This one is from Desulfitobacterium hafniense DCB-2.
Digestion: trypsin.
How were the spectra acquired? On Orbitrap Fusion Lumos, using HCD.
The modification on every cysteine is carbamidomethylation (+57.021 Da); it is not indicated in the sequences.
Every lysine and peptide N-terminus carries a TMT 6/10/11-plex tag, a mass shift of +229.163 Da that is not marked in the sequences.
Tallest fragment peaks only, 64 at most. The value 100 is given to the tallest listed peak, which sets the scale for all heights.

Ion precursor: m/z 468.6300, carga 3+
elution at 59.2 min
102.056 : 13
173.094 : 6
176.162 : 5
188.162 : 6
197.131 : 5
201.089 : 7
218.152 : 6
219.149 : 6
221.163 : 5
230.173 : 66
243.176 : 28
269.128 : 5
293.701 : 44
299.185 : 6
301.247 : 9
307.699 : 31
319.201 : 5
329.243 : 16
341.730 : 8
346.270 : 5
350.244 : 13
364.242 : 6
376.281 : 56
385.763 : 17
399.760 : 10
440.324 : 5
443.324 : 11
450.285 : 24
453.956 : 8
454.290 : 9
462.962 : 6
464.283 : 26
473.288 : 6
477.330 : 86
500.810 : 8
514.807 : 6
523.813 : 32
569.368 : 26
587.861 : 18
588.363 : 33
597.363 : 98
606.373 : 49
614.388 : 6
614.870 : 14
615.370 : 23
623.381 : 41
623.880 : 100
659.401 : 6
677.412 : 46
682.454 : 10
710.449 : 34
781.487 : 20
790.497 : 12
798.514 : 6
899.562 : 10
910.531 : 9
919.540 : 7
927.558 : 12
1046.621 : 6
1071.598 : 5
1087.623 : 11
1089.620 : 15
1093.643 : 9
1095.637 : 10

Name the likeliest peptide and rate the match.
VREIAETK
Match probability: 99%
Next best: -

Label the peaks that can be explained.
376.281 y1, 477.330 y2, 606.373 y3, 677.412 y4, 790.497 y5, 919.540 y6, 329.243 b1, 243.176 b2^2+, 614.388 b3, 307.699 b3^2+, 364.242 b4^2+, 798.514 b5, 399.760 b5^2+, 927.558 b6, 464.283 b6^2+, 514.807 b7^2+, 588.363 y3-18, 659.401 y4-18, 597.363 b3-17, 299.185 b3-17^2+, 710.449 b4-17, 781.487 b5-17, 910.531 b6-17, 301.247 a1, 899.562 a6, 173.094 AE-28 internal, 201.089 AE internal, 102.056 immonium E, 230.173 cleaved tag

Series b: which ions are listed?
b1, b2, b3, b4, b5, b6 and b7.

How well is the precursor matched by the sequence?
Since the calculated m/z is 468.6256, the error works out to +9.4 ppm.

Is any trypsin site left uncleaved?
1, on the C-terminal side of R2.